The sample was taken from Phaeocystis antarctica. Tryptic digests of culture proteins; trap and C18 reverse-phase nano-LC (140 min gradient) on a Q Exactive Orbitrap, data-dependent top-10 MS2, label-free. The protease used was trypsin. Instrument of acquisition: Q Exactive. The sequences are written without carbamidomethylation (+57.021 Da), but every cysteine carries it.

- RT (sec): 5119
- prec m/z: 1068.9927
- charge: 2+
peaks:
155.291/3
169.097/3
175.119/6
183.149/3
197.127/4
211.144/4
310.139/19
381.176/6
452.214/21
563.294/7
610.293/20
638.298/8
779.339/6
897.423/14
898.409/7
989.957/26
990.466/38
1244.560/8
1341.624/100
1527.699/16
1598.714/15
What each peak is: 169.097: internal PA; 175.119: y1; 310.139: internal PPD; 381.176: internal PPDA; 452.214: internal PPDAA; 563.294: y5; 638.298: internal PPDAAW; 897.423: y8; 989.957: y18++; 990.466: y18++ isotope; 1244.560: y11; 1341.624: y12; 1527.699: y13
Assignment: ASPPDAAWPAFEYGNPGSFR
How sure: 90%
Next best: n/a
Formula: C99H133N25O29; Calculated mass: 2135.9701 Da; Precursor error: +0.3 ppm; Share of listed intensity explained: 82%; Cleavages seen: 7 of 19; Protein match: Protoporphyrinogen oxidase (PANT1444_LOCUS7479, A0A7S0EFG3); Protein positions: 286-305; Neutral mass: 2135.971 Da